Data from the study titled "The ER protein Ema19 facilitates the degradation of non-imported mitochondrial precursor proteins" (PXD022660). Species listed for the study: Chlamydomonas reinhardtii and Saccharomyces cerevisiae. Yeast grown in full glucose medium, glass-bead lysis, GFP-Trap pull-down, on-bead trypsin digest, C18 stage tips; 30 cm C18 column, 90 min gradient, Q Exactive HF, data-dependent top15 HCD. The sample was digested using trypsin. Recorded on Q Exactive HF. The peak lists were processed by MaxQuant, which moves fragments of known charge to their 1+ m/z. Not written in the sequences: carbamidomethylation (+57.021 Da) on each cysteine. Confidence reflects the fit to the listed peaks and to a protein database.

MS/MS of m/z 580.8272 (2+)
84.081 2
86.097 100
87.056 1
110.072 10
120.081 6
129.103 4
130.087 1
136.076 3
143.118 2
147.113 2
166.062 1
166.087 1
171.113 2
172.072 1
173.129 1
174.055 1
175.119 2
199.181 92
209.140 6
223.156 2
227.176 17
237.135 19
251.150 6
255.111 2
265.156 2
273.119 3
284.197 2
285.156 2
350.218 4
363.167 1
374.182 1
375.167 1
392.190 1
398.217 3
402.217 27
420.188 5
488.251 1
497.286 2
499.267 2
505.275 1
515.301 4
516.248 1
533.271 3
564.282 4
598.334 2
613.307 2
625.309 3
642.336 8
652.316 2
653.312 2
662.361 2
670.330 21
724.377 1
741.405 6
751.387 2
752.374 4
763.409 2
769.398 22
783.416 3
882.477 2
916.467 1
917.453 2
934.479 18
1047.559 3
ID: IIGNTFIHVF
ID confidence: 0.99
Calculated mass: 1159.6390 Da
Protein match: GMP synthase [glutamine-hydrolyzing] (GUA1, P38625)
Organism: Saccharomyces cerevisiae
Precursor neutral mass: 1159.640 Da
Cleavage: one end was not made by the enzyme
Peak labels: {"86.097": "immonium L/I", "87.056": "immonium N", "110.072": "immonium H", "120.081": "immonium F", "143.118": "int(IG-CO)", "166.087": "y1", "171.113": "int(IG)", "172.072": "int(GN)", "199.181": "a2", "209.140": "int(HV-CO)", "223.156": "int(IH-CO)", "227.176": "b2", "237.135": "int(HV)", "251.150": "int(IH)", "255.111": "int(GNT-H2O)", "265.156": "y2", "273.119": "int(GNT)", "284.197": "b3", "285.156": "int(IGN)", "350.218": "int(IHV)", "363.167": "int(NTF)", "398.217": "int(FIH)", "402.217": "y3", "420.188": "int(GNTF)", "497.286": "y4-H2O", "499.267": "int(TFIH)", "515.301": "y4", "662.361": "y5", "763.409": "y6", "916.467": "y8-H2O", "917.453": "y8-NH3", "934.479": "y8", "1047.559": "y9"}